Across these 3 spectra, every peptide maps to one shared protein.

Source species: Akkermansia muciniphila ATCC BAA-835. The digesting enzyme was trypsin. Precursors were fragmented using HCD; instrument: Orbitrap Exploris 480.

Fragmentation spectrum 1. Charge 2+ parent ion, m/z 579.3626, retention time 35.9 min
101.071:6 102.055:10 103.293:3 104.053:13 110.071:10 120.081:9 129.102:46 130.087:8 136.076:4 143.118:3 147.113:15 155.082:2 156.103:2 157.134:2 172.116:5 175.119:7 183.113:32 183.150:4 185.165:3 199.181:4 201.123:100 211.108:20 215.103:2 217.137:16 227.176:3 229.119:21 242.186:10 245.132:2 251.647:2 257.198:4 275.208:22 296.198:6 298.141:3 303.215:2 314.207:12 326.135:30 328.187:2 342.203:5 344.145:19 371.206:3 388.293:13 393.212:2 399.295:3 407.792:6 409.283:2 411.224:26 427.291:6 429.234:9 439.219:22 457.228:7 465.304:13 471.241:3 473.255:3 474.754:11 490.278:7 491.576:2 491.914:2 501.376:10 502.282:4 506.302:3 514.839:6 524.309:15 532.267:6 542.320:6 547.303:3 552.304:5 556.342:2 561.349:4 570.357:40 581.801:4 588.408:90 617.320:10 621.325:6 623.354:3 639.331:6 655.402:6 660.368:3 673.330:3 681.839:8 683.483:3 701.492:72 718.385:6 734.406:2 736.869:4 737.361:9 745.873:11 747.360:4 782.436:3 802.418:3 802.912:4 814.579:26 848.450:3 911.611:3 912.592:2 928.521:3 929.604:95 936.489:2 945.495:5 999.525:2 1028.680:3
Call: EVDLISLLKK (prob. 0.99)
Interpreted peaks:
102.055 a1
129.102 y1-H2O
130.087 y1-NH3
147.113 y1
199.181 int LI-CO
201.123 a2
211.108 b2-H2O
215.103 int VD
227.176 int LI
229.119 b2
242.186 int LK
257.198 y2-H2O
275.208 y2
296.198 int LIS-H2O
314.207 int LIS
326.135 b3-H2O
328.187 int VDL
342.203 int DLI
344.145 b3
388.293 y3
407.792 y7^2
427.291 int LISL
429.234 a4
439.219 b4-H2O
457.228 b4
465.304 y8^2
501.376 y4
514.839 y9^2
552.304 b5-H2O
570.357 prec-H2O^2
588.408 y5
639.331 b6-H2O
683.483 y6-H2O
701.492 y6
814.579 y7
929.604 y8
1028.680 y9

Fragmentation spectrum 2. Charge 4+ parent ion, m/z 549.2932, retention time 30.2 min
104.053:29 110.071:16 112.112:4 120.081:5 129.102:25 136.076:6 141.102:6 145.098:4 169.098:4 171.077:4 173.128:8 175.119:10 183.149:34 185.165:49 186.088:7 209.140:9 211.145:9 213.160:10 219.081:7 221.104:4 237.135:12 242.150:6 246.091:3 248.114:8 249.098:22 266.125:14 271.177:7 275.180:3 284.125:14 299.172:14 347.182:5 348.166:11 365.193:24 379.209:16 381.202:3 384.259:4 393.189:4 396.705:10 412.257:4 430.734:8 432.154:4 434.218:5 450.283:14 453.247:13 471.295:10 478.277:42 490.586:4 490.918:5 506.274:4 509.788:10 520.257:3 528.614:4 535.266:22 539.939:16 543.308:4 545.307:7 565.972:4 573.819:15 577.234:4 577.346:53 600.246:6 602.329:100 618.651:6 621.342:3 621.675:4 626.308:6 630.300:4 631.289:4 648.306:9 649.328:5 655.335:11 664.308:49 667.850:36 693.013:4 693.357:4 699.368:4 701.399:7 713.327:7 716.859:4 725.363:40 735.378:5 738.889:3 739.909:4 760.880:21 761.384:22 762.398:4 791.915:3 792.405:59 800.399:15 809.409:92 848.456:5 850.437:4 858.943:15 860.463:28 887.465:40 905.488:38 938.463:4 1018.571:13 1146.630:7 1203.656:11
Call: VIQHVPADMGGALLKETMQR (prob. 0.99)
Interpreted peaks:
104.053 immonium M
110.071 immonium H
141.102 int PA-CO
169.098 int PA
175.119 y1
185.165 a2
186.088 int GGA
209.140 int HV-CO
213.160 b2
237.135 int HV
242.150 int IQ
246.091 int MGG
266.125 int QH
284.125 int PAD
299.172 int GGAL
365.193 int QHV
379.209 int IQH
396.705 y6^2
430.734 b8^2
434.218 y3
450.283 a4
453.247 y7^2
478.277 b4
509.788 y8^2
535.266 y4
539.939 y15^3
545.307 y9^2
573.819 y10^2
577.346 b5
602.329 y11^2
618.651 y17^3
664.308 y5
667.850 y12^2
725.363 y13^2
760.880 y14^2
761.384 y14^2 iso1
792.405 y6
800.399 y15-H2O^2
809.409 y15^2
850.437 y16-NH3^2
858.943 y16^2
860.463 b8
905.488 y7
1018.571 y8
1146.630 y10
1203.656 y11

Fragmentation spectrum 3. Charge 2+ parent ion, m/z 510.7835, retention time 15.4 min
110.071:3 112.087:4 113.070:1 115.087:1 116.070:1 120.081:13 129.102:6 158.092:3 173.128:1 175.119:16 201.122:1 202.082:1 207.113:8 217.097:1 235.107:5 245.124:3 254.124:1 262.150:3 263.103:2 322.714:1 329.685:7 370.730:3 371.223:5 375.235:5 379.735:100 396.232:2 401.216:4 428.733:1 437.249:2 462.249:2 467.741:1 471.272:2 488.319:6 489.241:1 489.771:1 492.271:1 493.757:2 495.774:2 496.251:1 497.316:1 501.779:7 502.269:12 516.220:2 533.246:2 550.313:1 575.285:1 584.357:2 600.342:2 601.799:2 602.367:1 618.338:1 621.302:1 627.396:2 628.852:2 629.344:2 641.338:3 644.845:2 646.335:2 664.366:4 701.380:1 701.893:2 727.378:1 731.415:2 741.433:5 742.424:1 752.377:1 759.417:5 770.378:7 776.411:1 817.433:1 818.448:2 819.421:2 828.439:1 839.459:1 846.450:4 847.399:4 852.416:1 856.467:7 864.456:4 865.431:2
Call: FDNRIISR (prob. 0.99)
Interpreted peaks:
112.087 immonium R-NH3
120.081 immonium F
158.092 y1-NH3
173.128 int IS-CO
175.119 y1
201.122 int IS
235.107 a2
245.124 y2-NH3
262.150 y2
263.103 b2
322.714 y5^2
370.730 y6-H2O^2
371.223 y6-NH3^2
375.235 y3
379.735 y6^2
428.733 y7-NH3^2
437.249 y7^2
488.319 y4
501.779 prec-H2O^2
502.269 prec-NH3^2
516.220 b4-NH3
533.246 b4
618.338 a5
627.396 y5-NH3
646.335 b5
731.415 a6
741.433 y6-NH3
759.417 b6
818.448 a7
828.439 b7-H2O
846.450 b7
856.467 y7-NH3

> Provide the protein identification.
HNH Cas9-type domain-containing protein (Amuc_2010, B2UP49).

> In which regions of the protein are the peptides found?
FDNRIISR (266-273), VIQHVPADMGGALLKETMQR (911-930), EVDLISLLKK (1077-1086).

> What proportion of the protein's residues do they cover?
They cover 38 of 1101 residues (3%).